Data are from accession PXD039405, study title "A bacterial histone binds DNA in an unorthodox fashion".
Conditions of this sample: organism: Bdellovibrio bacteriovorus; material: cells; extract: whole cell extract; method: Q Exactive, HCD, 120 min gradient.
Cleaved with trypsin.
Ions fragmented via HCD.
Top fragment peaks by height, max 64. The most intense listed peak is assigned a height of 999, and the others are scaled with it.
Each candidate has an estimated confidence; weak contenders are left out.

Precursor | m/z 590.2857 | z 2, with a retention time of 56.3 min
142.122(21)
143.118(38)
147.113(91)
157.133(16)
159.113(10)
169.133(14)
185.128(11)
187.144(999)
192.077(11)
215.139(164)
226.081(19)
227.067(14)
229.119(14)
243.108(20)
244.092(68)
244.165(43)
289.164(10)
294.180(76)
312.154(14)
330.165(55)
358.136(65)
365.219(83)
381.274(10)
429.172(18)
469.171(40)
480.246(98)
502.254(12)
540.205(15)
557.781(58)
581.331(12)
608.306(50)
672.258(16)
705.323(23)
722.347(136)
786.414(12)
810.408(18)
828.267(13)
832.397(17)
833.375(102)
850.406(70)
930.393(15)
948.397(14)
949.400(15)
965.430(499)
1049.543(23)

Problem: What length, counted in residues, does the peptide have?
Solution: Its length is 10 residues.

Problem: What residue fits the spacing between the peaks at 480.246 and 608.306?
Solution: The gap equals 128.060 and corresponds to glutamine (Q), which has a residue mass of 128.059.

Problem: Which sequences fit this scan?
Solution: TLDQNQDAFK (very high, 99%)

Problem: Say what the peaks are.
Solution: y1+ = 147.11; y2+ = 294.18; y3+ = 365.22; y4+ = 480.25; y5+ = 608.31; y6+ = 722.35; y7+ = 850.41; y8+ = 965.43; b2+ = 215.14; b3+ = 330.17; y6-NH3+ = 705.32; y7-H2O+ = 832.40; y7-NH3+ = 833.38; y8-NH3+ = 948.40; b3-H2O+ = 312.15; a2+ = 187.14; int(LD) = 229.12; int(QN) = 243.11; int(DQ) = 244.09; int(DQN) = 358.14; int(NQDA) = 429.17; y8-NH3+ iso1 = 949.40

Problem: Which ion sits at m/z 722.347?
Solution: m/z 722.347 corresponds to y6+, i.e. the last 6 residues (NQDAFK), charge 1+.

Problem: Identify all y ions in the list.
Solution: y1, y2, y3, y4, y5, y6, y7 and y8.

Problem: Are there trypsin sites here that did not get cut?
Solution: Zero missed sites.